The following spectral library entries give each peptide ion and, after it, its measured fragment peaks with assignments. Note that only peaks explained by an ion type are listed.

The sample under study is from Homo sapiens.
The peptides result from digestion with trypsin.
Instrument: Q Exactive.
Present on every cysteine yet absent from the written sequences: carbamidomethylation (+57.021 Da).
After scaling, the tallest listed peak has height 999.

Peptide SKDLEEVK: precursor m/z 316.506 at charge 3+
101.108 22 immonium K
102.055 789 immonium E
129.102 972 y1-H2O
130.086 705 y1-NH3
147.113 999 y1
166.085 22 b3^2+
198.123 69 b2-H2O
199.107 24 b2-NH3
201.124 254 int. DL-CO
216.134 209 b2
228.170 61 y2-H2O
229.118 76 int. DL
241.082 50 int. EE-H2O
244.128 30 int. KD
246.181 408 y2
259.091 62 int. EE
313.150 178 b3-H2O
331.161 431 b3
357.213 587 y3-H2O
375.223 123 y3
416.251 60 a4
444.245 159 b4
486.256 316 y4-H2O
504.264 94 y4
714.369 19 y6-H2O
Posterior probability: 99%

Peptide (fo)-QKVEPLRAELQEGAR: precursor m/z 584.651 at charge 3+
101.072 67 immonium Q
102.055 42 immonium E
112.086 35 immonium R-NH3
129.066 120 a1
129.113 66 immonium R
157.061 57 b1
158.092 46 y1-NH3
175.119 332 y1
267.145 999 b2-H2O
268.129 184 b2-NH3
285.157 46 b2
303.177 233 y3
356.231 118 a3
366.213 327 b3-H2O
367.198 165 b3-NH3
384.225 287 b3
432.220 51 y4
513.266 47 b4
578.648 230 parent-H2O^3+
611.826 43 y11-NH3^2+
620.342 619 y11^2+
673.355 67 y6
675.855 61 y12-H2O^2+
684.864 761 y12^2+
734.398 860 y13^2+
873.433 41 y8
Posterior probability: 85%